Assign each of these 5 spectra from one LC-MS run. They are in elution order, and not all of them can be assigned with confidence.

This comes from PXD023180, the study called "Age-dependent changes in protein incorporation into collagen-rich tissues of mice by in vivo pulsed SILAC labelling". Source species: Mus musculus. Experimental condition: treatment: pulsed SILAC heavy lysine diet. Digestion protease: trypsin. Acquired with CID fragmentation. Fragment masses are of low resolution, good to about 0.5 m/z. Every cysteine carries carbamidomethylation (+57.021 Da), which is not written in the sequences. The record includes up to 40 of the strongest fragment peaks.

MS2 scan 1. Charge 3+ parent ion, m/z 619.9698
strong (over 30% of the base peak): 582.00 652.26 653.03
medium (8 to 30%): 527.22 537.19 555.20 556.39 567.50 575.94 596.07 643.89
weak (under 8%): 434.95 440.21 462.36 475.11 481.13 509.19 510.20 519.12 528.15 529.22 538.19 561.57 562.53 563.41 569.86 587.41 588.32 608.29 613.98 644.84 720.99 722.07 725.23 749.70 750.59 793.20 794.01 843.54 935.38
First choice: DGTSGHP[Oxidation]GPIGPP[Oxidation]GPRGNR
Estimated probability: 0.65
Neutral mass: 1856.888 Da
Ion assignments:
652.26  y(13)^2
582.00  y(18)^3
555.20  b(6)
537.19  b(6)-18
556.39  b(6)+i
527.22  a(6)
596.07  y(12)^2
567.50  y(11)^2
793.20  y(16)^2
462.36  y(9)^2
538.19  b(6)-18+i
720.99  y(14)^2
935.38  b(10)

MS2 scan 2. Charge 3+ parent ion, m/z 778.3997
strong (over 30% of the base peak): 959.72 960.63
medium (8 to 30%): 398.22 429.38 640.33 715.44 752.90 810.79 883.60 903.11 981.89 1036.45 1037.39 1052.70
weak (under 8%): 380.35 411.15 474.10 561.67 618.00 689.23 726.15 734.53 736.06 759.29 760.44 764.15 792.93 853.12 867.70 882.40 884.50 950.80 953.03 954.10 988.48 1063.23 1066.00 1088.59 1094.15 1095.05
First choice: GTAGEP[Oxidation]GKAGERGLP[Oxidation]GPP[Oxidation]GAVGPAGK
Estimated probability: 0.30
Competing matches: GTAGEP[Oxidation]GKAGERGLPGP[Oxidation]P[Oxidation]GAVGPAGK (confidence 0.05)
Neutral mass: 2332.177 Da
Ion assignments, assuming the first:
959.72  y(21)^2
1036.45  y(12)
640.33  b(14)-18^2 or y(21)^3
398.22  b(5)-18
810.79  y(18)^2
903.11  y(20)^2
1052.70  y(23)^2
981.89  b(22)^2
429.38  y(5)
1037.39  y(12)+i
411.15  y(5)-18
953.03  b(21)^2
1094.15  b(25)^2
734.53  b(16)^2

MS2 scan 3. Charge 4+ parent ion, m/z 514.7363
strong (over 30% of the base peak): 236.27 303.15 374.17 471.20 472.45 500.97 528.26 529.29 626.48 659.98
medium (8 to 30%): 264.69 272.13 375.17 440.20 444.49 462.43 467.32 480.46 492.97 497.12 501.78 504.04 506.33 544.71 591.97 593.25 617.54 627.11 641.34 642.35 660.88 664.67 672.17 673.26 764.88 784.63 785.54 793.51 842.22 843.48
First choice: QGDRGEAGAQGPM[Oxidation]GP[Oxidation]SGPAGAR
Estimated probability: 0.20
Competing matches: QGDRGEAGAQGP[Oxidation]MGP[Oxidation]SGPAGAR (confidence 0.10); QGDRGEAGAQGP[Oxidation]M[Oxidation]GPSGPAGAR (confidence 0.05)
Neutral mass: 2054.916 Da
Ion assignments, assuming the first:
528.26  y(6)
471.20  y(5)
374.17  y(4)
529.29  y(6)+i
236.27  y(5)^2
303.15  y(3)
793.51  b(17)^2
764.88  b(16)^2
497.12  b(5)-17
375.17  y(4)+i
664.67  b(14)^2
842.22  b(9) or b(18)^2
440.20  b(4)-17
264.69  y(6)^2
672.17  y(15)^2

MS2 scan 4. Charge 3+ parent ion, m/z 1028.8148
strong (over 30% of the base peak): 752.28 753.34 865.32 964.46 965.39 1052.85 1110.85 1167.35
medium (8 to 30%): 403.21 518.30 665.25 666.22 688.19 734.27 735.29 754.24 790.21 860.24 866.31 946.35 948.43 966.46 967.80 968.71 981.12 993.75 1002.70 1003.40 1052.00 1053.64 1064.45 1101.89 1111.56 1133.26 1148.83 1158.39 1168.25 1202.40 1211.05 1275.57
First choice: ALYEAELSQM[Oxidation]QTHISDTSVVLSM[Oxidation]DNNR
Estimated probability: 0.35
Neutral mass: 3083.423 Da
Ion assignments:
752.28  y(6)
865.32  y(7)
964.46  y(8)
1110.85  b(20)^2
1167.35  b(21)^2
965.39  y(8)+i
753.34  y(6)+i
665.25  y(5)
866.31  y(7)+i
735.29  y(6)-17
1211.05  b(22)^2
967.80  b(17)^2 or y(25)^3
1002.70  b(18)-18^2
1052.00  b(19)-18^2
518.30  y(4)
860.24  b(15)^2
666.22  y(5)+i
790.21  b(7)
734.27  y(6)-18
403.21  y(3)
946.35  y(8)-18

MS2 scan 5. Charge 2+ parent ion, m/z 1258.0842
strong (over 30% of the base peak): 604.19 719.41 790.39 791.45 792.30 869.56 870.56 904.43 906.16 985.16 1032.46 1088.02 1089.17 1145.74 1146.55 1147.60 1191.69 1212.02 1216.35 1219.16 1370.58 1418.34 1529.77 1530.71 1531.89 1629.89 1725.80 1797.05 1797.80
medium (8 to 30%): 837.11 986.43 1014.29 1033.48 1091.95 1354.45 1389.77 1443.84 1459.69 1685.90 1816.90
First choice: DQAQ[Deamidated]EDAQVAAEILEIADTPSGDK
Estimated probability: 0.15
Competing matches: DQ[Deamidated]AQEDAQVAAEILEIADTPSGDK (confidence 0.15); DQAQEDAQ[Deamidated]VAAEILEIADTPSGDK (confidence 0.15)
Neutral mass: 2514.154 Da
Ion assignments, assuming the first:
1725.80  b(16)
1032.46  y(10)
1529.77  y(15)
719.41  y(7)
1370.58  b(13)
790.39  y(8)
604.19  y(6)
1145.74  y(11)
1033.48  y(10)+i
1091.95  y(21)-18^2
986.43  b(9)